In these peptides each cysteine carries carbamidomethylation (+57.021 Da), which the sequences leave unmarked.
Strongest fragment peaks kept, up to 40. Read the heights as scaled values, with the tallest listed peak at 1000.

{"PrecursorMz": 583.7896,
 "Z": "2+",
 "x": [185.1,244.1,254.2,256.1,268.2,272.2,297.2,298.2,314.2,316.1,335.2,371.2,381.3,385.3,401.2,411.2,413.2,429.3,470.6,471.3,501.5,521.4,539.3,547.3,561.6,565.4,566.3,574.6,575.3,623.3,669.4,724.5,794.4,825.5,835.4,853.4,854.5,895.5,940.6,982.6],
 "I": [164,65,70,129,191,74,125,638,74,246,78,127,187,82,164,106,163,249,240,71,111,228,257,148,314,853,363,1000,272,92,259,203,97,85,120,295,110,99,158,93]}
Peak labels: 185.1 y1 +R[Label:13C(6)15N(4)], 272.2 y2 +S, 623.3 y5 +SYT, 724.5 y6 +T, 853.4 y7 +E, 314.2 b2 +FR[Label:13C(6)15N(4)], 794.4 b6, 895.5 b7 +T, 982.6 b8 +S, 254.2 y2-H2O, 835.4 y7-H2O, 297.2 b2-NH3, 574.6 precursor-H2O(2+), 854.5 y7 13C
Best hit: FR[Label:13C(6)15N(4)]ETSYTSR[Label:13C(6)15N(4)]
ID confidence: 99%
Modifications: a heavy SILAC label on R2 and a heavy SILAC label on R9
Formula: C37[13C]12H75N7[15N]8O17
Calculated mass: 1165.5631 Da
Backbone bonds with an ion: 6 of 8
Precursor neutral mass: 1165.565 Da
Order not shown by the fragments: F1-R2, S5-Y6

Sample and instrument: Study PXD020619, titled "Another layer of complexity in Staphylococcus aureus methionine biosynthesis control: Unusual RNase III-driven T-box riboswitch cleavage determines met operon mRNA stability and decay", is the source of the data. Species sampled: Staphylococcus aureus subsp. aureus str. Newman. Sample conditions: strain: Newman; material: cells; medium: chemically defined medium without methionine; treatment: methionine addition after methionine deprivation; dose: 10 mM methionine. Enzymatic digestion was performed using trypsin. Fragment tolerance: 0.5 m/z.